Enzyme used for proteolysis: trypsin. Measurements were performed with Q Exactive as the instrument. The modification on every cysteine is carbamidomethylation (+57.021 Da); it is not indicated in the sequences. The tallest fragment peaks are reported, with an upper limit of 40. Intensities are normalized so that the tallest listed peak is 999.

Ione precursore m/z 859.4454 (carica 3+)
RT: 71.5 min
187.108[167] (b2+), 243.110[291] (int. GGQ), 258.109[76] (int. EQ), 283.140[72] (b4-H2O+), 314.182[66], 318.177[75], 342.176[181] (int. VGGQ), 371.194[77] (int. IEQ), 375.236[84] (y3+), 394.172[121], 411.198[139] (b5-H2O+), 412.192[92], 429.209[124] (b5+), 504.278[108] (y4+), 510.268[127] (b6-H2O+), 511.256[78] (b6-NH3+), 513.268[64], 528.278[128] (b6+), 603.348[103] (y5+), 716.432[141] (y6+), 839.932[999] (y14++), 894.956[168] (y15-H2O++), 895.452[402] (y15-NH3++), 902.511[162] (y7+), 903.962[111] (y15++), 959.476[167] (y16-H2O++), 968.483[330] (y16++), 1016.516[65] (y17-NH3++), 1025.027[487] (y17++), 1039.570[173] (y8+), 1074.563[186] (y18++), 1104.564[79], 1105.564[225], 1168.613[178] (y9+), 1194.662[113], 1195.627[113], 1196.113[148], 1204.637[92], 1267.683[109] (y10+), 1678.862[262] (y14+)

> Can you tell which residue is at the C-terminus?
R, that is, arginine.

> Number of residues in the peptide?
23 residues long.

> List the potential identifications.
SVGGQVIEQPANEVEHWLVETVR
Confidence: very strong, 99%

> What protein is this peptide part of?
Protease HtpX (htpX, Q7N3N4), residues 61 to 83.

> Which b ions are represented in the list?
b2, b5 and b6.